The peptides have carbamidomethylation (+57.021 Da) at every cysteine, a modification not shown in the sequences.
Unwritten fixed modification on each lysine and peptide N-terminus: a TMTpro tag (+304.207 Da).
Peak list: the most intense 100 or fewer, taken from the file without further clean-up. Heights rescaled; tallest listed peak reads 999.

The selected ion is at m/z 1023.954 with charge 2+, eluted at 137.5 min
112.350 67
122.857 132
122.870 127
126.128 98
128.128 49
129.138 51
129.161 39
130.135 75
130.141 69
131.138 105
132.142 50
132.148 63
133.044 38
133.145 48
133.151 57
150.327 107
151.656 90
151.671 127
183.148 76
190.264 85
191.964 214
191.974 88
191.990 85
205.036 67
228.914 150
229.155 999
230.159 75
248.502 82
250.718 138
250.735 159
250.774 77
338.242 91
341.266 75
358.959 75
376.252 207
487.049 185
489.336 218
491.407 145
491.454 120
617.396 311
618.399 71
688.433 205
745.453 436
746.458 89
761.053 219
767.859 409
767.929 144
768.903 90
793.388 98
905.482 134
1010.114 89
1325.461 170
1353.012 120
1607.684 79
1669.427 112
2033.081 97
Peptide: AIQAGCS(ph)QDDDCLPL, probability 0.99
PTMs: phosphorylation on S7
Chemical formula: C74[13C]7H133N20[15N]2O33PS2
Calculated monoisotopic mass: 2045.8760 Da
Matched intensity: 46%
Backbone bonds with an ion: 7 of 14
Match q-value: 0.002
Protein: Disks large-associated protein 3 (Dlgap3, Q6PFD5)
Taxon: Mus musculus
Residues the ladder does not order: S7-L13, P14-L15
Matched peaks:
reporter	126.128
reporter	128.128
reporter	129.138
reporter	130.135
reporter	130.141
reporter	131.138
reporter	132.142
reporter	132.148
immonium C(cam)	133.044
reporter	133.145
reporter	133.151
y2	229.155
y2+i	230.159
b1	376.252
b2	489.336
b3	617.396
b3+i	618.399
b4	688.433
b5	745.453
b5+i	746.458
b6	905.482
b12-H3PO4	1607.684

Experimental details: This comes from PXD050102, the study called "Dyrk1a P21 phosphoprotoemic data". The sample was taken from Mus musculus. Sample details: material: whole brain; time: postnatal day 21; extract: phosphopeptide immunoaffinity enrichment. Proteins were cut into peptides with trypsin. Instrument and fragmentation method: Orbitrap Fusion, HCD.